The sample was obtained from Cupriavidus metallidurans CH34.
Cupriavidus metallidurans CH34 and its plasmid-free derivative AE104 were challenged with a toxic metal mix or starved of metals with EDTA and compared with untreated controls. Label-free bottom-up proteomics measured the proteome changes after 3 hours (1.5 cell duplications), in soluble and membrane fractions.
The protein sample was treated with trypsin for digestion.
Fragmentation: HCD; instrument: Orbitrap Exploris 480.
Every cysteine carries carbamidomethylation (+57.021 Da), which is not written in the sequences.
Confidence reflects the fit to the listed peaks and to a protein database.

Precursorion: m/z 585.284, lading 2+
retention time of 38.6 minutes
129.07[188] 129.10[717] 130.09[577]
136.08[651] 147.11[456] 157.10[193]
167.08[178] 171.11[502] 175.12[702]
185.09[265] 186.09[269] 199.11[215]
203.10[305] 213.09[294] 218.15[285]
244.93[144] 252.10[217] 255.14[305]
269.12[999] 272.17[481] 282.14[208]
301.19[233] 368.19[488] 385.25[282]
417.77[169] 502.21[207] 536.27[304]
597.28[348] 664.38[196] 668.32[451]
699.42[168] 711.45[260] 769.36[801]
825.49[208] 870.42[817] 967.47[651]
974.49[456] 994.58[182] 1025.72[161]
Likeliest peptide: TTPTTAYGAMR (confidence 99%)
Chemical formula: C49H80N14O17S
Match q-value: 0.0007
Protein: Peptidyl-prolyl cis-trans isomerase (ppiA, Q1LPF7)
Protein's organism: Cupriavidus metallidurans
Neutral mass: 1168.553 Da
Order not shown by the fragments: Y7-M10
Peak labels: immonium Y at 136.08, y_1 at 175.12, b_2-H2O at 185.09, b_2 at 203.10, b_3-H2O at 282.14, y_5 at 597.28, y_6 at 668.32, y_7 at 769.36, y_8 at 870.42, y_9 at 967.47